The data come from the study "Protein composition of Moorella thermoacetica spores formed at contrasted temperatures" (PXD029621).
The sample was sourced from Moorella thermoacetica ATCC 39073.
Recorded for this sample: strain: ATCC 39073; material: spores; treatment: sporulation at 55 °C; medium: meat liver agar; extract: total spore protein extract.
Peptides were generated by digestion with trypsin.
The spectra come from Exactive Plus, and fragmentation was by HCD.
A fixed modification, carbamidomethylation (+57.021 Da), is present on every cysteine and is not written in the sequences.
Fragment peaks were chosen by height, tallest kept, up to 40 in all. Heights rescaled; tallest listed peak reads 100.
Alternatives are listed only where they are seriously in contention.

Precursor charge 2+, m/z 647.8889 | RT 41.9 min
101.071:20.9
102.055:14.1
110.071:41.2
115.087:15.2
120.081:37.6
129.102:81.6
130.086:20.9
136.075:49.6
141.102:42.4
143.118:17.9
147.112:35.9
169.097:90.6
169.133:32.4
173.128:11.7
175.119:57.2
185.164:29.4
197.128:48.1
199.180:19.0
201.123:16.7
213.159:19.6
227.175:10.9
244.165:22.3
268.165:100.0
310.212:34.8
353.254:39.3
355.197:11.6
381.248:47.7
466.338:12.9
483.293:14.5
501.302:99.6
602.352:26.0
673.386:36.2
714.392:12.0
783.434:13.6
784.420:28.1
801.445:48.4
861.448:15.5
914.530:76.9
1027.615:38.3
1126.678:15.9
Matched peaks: 147.11 = y1 +K | 501.30 = y5 | 602.35 = y6 +T | 673.39 = y7 +A | 801.45 = y8 +Q | 914.53 = y9 +L | 1027.62 = y10 +I | 1126.68 = y11 +V | 169.10 = b2 +AP | 268.17 = b3 +V | 381.25 = b4 +I | 129.10 = y1-H2O | 130.09 = y1-NH3 | 483.29 = y5-H2O | 783.43 = y8-H2O | 784.42 = y8-NH3 | 141.10 = a2 | 353.25 = a4 | 169.13 = internal-PV-CO | 173.13 = internal-TV-CO | 185.16 = internal-VI-CO | 197.13 = internal-PV | 199.18 = internal-IL-CO | 201.12 = internal-TV | 213.16 = internal-VI | 227.18 = internal-IL | 310.21 = internal-PVI | 355.20 = internal-PGTV | 101.07 = immonium Q
Peptide matches:
1. APVILQATPGTVK: secure
Formula: C59H103N15O17; Calculated mass: 1293.7656 Da; Precursor mass error: -1.8 ppm; Matched intensity: 79%; Cleavages seen: 8 of 12